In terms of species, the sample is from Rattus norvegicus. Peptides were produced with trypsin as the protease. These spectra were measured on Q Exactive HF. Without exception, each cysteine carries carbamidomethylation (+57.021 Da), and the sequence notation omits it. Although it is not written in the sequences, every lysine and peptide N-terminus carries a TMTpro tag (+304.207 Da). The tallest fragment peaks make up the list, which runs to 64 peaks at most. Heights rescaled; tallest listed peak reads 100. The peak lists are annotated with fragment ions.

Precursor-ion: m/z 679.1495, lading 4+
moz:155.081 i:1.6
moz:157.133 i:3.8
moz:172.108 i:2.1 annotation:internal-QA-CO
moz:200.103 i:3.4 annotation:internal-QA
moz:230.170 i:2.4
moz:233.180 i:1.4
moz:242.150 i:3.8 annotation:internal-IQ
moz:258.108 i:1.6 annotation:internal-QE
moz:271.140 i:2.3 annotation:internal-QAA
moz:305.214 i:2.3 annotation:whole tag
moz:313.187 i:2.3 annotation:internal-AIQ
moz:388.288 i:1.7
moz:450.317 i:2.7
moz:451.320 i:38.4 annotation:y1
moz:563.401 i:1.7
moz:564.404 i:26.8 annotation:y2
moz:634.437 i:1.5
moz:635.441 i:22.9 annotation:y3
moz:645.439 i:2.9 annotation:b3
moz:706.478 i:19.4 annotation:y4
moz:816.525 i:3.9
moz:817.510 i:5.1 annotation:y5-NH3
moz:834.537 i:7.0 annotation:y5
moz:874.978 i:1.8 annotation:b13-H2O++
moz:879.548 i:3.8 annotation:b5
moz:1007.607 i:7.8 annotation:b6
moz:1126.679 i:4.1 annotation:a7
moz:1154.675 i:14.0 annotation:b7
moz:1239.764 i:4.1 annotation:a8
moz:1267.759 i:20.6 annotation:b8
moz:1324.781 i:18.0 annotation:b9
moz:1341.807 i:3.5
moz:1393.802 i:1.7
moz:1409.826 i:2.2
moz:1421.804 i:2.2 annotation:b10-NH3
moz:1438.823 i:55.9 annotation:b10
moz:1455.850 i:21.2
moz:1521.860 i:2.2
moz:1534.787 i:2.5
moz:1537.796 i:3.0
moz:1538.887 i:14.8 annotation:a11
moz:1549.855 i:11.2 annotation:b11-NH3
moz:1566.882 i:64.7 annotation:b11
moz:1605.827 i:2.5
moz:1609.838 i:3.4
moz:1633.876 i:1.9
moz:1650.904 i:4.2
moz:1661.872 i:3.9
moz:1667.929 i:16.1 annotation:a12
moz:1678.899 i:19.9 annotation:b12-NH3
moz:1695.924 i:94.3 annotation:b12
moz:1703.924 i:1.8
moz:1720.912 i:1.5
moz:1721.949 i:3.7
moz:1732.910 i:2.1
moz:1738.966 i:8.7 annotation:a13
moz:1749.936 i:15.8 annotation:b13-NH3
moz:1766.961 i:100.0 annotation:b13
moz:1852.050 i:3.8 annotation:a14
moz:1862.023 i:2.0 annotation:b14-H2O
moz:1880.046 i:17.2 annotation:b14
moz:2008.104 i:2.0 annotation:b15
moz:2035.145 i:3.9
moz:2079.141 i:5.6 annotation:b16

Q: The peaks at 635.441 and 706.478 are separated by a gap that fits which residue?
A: The gap is 71.037, which matches alanine (A), residue mass 71.037.

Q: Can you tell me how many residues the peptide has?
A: 19 residues long.

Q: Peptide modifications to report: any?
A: No, there is none to report.

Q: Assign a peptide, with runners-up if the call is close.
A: AIRPHQFLGNQEAIQAAIK, probability 0.99

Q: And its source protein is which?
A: Phosphoglycerate mutase (Bpgm, Q7TP58), residues 332 to 350.

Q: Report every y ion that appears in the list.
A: y1, y2, y3, y4 and y5.

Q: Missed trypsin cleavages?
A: Count: 0.